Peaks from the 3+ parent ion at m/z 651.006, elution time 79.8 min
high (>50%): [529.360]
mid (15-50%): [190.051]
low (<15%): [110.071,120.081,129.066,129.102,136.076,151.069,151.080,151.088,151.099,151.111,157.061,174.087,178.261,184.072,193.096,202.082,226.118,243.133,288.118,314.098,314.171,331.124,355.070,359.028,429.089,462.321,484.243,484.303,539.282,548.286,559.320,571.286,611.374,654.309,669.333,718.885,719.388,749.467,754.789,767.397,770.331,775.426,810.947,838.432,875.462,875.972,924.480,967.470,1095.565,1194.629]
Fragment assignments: y5 539.282, y6 +D 654.309, y7 +I 767.397, y8 +A 838.432, y9 +E 967.470, y9(2+) 484.243, y10 +K 1095.565, y10(2+) 548.286, y11 +V 1194.629, y13(2+) +EL 718.885, y14(2+) +L 775.426, y15(2+) +A 810.947, y16(2+) +E 875.462, b2 +NS 202.082, b3 +E 331.124, b2-H2O 184.072, b3-NH3 314.098, a2 174.087, immonium Y 136.076, y13(2+) isotope 719.388, y16(2+) isotope 875.972
Suggested sequence: NSEALELVKEAIDKAGYT
ID confidence: secure, 99%
Other candidates: n/a
Mods: none
Matched intensity: 21%
Protein match: Gamma-enolase (ENO2, P09104)
Position in protein: 220-237
Organism: Homo sapiens
Stretches of unproven order: N1-S2, E6-L7, K14-T18

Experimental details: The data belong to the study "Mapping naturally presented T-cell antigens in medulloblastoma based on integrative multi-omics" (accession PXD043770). Sample: Homo sapiens. Experimental condition: material: brain tumor tissue; clinical group: medulloblastoma; extract: HLA class II immunoprecipitation (Tü39 and L243). Protease: none. Tandem mass spectra were obtained on Orbitrap Fusion Lumos by means of HCD fragmentation.